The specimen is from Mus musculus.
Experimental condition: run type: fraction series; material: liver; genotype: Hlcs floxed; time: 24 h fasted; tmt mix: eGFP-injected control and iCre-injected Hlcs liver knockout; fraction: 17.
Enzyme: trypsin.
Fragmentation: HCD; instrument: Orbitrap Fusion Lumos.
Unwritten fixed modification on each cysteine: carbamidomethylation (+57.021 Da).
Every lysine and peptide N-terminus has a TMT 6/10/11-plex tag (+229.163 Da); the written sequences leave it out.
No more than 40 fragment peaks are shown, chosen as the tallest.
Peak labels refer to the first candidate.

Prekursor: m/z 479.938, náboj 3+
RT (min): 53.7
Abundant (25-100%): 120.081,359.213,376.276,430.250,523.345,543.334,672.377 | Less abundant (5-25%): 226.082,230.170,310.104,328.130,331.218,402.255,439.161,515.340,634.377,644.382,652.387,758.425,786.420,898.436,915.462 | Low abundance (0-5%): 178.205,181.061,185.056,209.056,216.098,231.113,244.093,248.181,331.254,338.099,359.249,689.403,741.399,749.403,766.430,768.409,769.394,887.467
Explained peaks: {"y1": 376.276, "y2": 523.345, "y3": 652.387, "y4": 766.430, "b1": 359.213, "b2": 430.250, "b3": 543.334, "b4": 672.377, "b5": 786.420, "b6": 915.462, "y1-NH3": 359.249, "y3-H2O": 634.377, "y4-NH3": 749.403, "b5-H2O": 768.409, "b5-NH3": 769.394, "b6-NH3": 898.436, "a1": 331.218, "a2": 402.255, "a3": 515.340, "a4": 644.382, "a5": 758.425, "a6": 887.467, "internal-EN-CO": 216.098, "internal-EN-H2O": 226.082, "internal-EN": 244.093, "imm(F)": 120.081, "intact tag": 230.170}
Suggested sequence: EALENEFK, probability 0.99
PTMs: only the fixed ones
Source protein: Glutathione S-transferase omega-1 (Gsto1, O09131)
Residues: 144-151
Taxon: Mus musculus
Neutral mass: 1436.792 Da